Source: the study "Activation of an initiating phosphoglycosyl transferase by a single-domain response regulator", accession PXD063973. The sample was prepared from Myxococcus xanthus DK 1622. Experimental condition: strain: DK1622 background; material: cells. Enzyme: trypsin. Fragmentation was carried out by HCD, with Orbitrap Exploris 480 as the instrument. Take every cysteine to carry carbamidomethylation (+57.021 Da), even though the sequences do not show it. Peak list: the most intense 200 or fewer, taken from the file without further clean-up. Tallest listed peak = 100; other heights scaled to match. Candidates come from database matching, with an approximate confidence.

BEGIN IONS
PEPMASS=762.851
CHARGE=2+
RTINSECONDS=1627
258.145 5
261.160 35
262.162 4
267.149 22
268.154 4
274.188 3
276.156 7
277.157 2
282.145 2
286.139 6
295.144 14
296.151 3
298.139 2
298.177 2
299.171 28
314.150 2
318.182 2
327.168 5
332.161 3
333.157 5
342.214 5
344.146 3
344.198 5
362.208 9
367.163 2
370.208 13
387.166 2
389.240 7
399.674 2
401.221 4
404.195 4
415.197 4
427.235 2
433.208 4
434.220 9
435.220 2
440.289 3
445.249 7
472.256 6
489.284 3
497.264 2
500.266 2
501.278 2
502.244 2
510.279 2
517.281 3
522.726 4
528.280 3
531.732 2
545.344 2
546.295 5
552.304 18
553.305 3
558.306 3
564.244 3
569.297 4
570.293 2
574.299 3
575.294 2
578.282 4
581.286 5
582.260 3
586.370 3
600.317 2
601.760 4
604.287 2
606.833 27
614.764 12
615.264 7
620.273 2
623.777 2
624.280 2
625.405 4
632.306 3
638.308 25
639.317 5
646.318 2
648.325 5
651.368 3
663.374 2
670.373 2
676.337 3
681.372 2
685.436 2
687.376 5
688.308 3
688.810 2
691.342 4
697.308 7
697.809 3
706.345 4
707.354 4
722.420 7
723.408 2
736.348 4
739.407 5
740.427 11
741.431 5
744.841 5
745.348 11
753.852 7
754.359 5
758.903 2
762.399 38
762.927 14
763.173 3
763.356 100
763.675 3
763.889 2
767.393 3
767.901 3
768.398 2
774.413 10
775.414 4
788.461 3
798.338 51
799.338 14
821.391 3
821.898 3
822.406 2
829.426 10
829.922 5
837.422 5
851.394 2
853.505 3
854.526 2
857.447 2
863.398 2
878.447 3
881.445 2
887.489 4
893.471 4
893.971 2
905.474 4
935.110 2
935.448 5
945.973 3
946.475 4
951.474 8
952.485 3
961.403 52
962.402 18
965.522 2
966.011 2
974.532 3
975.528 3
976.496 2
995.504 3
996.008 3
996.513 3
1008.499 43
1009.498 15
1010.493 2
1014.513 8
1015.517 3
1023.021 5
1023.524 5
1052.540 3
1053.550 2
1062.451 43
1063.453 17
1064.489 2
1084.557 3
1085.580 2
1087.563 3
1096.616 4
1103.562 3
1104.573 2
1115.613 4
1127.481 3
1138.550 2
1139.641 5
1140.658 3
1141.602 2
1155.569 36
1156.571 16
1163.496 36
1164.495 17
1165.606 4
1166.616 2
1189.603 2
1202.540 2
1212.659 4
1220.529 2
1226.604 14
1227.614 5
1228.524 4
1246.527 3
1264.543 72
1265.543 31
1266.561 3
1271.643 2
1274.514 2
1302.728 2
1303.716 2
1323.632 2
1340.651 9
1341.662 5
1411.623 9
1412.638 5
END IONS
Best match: IFTTTYCGFCVR (0.99)
PTMs: only the fixed ones
Bond coverage: 10 of 11
From protein: Glutaredoxin (MXAN_4896, Q1D2S0)
Residues: 6-17
Neutral mass: 1523.687 Da
Order not shown by the fragments: V11-R12
Ion assignments: b(2) (261.160); b(2) M+1 (262.162); y(2) (274.188); b(3)-H2O (344.198); b(3) (362.208); y(6) 2+ (399.674); y(3) (434.220); y(3) M+1 (435.220); b(4)-H2O (445.249); y(8)-H2O 2+ (522.726); y(8) 2+ (531.732); b(5)-H2O (546.295); y(4) (581.286); y(9) 2+ (582.260); y(10)-H2O 2+ (623.777); y(10)-H2O 2+ M+1 (624.280); y(5) (638.308); y(5) M+1 (639.317); y(11)-H2O 2+ (697.308); y(11)-H2O 2+ M+1 (697.809); precursor-H2O 2+ (753.852); precursor-H2O 2+ M+1 (754.359); y(6) (798.338); y(6) M+1 (799.338); y(7) (961.403); y(7) M+1 (962.402); y(8) (1062.451); y(8) M+1 (1063.453); y(9) (1163.496); y(9) M+1 (1164.495); y(10)-H2O (1246.527); y(10) (1264.543); y(10) M+1 (1265.543); y(11) (1411.623); y(11) M+1 (1412.638)